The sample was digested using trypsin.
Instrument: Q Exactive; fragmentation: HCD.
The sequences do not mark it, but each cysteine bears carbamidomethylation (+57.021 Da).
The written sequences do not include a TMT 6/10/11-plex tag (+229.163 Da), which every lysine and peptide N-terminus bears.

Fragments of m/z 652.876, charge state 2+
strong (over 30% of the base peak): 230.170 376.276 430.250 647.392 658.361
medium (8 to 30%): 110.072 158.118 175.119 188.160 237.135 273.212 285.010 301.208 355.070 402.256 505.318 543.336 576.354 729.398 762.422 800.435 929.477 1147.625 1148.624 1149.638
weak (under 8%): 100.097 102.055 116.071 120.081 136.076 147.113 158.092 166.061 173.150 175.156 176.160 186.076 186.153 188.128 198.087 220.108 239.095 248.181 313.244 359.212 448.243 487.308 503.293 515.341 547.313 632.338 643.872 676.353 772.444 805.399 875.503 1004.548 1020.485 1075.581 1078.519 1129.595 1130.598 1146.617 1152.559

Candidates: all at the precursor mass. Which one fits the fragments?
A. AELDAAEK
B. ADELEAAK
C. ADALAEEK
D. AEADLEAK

AELDAAEK, choice A. Looking at matched b and y ions, we get 14 for A, 6 for B, 6 for C and 8 for D.

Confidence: confident, 99%
Peak identities:
mz,ion
102.06,immonium E
230.17,whole tag
273.21,a1+
301.21,b1+
376.28,y1+
402.26,a2+
430.25,b2+
487.31,y2-H2O+
505.32,y2+
515.34,a3+
543.34,b3+
576.35,y3+
643.87,precursor-H2O++
647.39,y4+
658.36,b4+
729.40,b5+
762.42,y5+
772.44,a6+
800.44,b6+
875.50,y6+
929.48,b7+
1004.55,y7+